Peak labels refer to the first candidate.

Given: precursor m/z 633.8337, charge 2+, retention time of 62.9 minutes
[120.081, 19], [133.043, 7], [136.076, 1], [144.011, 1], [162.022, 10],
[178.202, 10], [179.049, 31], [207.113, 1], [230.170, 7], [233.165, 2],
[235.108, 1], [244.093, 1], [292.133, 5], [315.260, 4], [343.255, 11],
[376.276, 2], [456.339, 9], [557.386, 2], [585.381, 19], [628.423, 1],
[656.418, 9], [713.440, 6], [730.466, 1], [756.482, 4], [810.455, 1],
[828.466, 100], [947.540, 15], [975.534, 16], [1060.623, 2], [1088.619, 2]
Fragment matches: y1 (179.049) | y2 (292.133) | b1 (343.255) | b2 (456.339) | b3 (585.381) | b4 (656.418) | b5 (713.440) | b6 (828.466) | b7 (975.534) | b8 (1088.619) | b6-H2O (810.455) | a1 (315.260) | a3 (557.386) | a4 (628.423) | a7 (947.540) | a8 (1060.623) | int(AGD) (244.093) | immonium F (120.081) | immonium C(cam) (133.043) | intact tag (230.170)
Sequences that fit:
  (+229.16)-LLEAGDFIC(+57.02) (99%)
Calculated monoisotopic mass: 1265.6529 Da; Precursor mass error: -0.0 ppm; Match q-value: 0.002

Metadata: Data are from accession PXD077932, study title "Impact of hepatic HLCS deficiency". The sample was taken from Mus musculus. Conditions of this sample: run type: fraction series; material: liver; genotype: Hlcs floxed; time: 24 h fasted; tmt mix: eGFP-injected control and iCre-injected Hlcs liver knockout; fraction: 2. Digest: trypsin. Run on Orbitrap Fusion Lumos, fragmented with HCD.